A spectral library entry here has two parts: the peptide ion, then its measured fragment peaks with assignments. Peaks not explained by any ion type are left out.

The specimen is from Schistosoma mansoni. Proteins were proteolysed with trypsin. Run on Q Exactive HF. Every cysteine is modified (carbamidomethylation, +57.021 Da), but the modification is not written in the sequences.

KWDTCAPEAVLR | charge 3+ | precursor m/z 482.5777
(102.055 0.02) (E immonium)
(133.043 0.12) (C(cam) immonium)
(158.092 0.02) (b2^2)
(175.119 0.31) (y1)
(271.177 0.06) (y2-NH3)
(288.203 0.05) (y2)
(298.139 0.07) (APE internal)
(342.706 0.04) (y6^2)
(387.270 0.06) (y3)
(397.206 0.03) (PEAV internal)
(430.208 0.02) (b3)
(448.148 0.03) (DTCA internal)
(458.307 0.49) (y4)
(513.244 0.02) (b4-H2O)
(531.256 0.03) (b4)
(569.341 0.09) (y5-H2O)
(587.350 0.43) (y5)
(663.290 0.05) (a5)
(673.274 0.03) (b5-H2O)
(684.402 1.00) (y6)
(691.287 0.12) (b5)
(734.327 0.04) (a6)
(744.317 0.03) (b6-H2O)
(762.322 0.15) (b6)
Chance of being right: 0.99

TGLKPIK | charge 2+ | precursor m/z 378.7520
(84.081 0.64) (K-NH3 immonium)
(86.097 0.43) (L/I immonium)
(101.108 0.03) (K immonium)
(129.102 1.00) (y1-H2O)
(130.086 0.24) (y1-NH3)
(131.081 0.04) (a2)
(147.113 0.45) (y1)
(159.076 0.10) (b2)
(242.186 0.15) (y2-H2O)
(357.249 0.19) (y3)
(485.345 0.05) (y4)
(497.311 0.05) (b5)
(598.429 0.05) (y5)
(655.449 0.17) (y6)
Chance of being right: 0.99

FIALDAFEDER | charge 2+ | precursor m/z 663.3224
(120.081 1.00) (F immonium)
(175.118 0.18) (y1)
(233.164 0.58) (a2)
(261.159 0.12) (b2)
(304.161 0.28) (y2)
(332.197 0.09) (b3)
(766.336 0.20) (y6)
(881.363 0.25) (y7)
(1065.485 0.95) (y9)
Chance of being right: 0.99

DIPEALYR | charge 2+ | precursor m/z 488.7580
(70.066 0.68) (P immonium)
(86.097 0.47) (L/I immonium)
(88.039 0.01) (a1)
(136.075 0.08) (Y immonium)
(175.118 0.07) (y1)
(183.149 0.02) (IP-CO internal)
(199.107 0.20) (PE-CO internal)
(201.123 0.60) (a2)
(211.144 0.02) (IP internal)
(227.102 0.14) (PE internal)
(229.118 0.04) (b2)
(298.139 0.08) (PEA internal)
(298.176 0.03) (a3)
(321.156 0.04) (y2-NH3)
(338.182 0.04) (y2)
(411.224 0.02) (IPEA internal)
(451.267 0.06) (y3)
(505.281 0.01) (y4-NH3)
(522.303 0.78) (y4)
(633.335 0.05) (y5-H2O)
(651.345 0.76) (y5)
(731.374 0.03) (y6-NH3)
(748.396 1.00) (y6)
Chance of being right: 0.99

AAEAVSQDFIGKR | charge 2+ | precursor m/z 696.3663
(101.071 0.04) (Q immonium)
(115.086 0.14) (a2)
(143.081 0.28) (b2)
(158.092 0.11) (y1-NH3)
(175.119 0.19) (y1)
(201.086 0.13) (AE internal)
(272.124 0.19) (b3)
(343.161 0.18) (b4)
(360.233 0.05) (y3)
(371.191 0.04) (AEAV internal)
(620.388 0.18) (y5)
(735.411 0.11) (y6)
(863.474 0.26) (y7)
(950.503 1.00) (y8)
(1049.571 0.48) (y9)
(1120.612 0.25) (y10)
Chance of being right: 0.99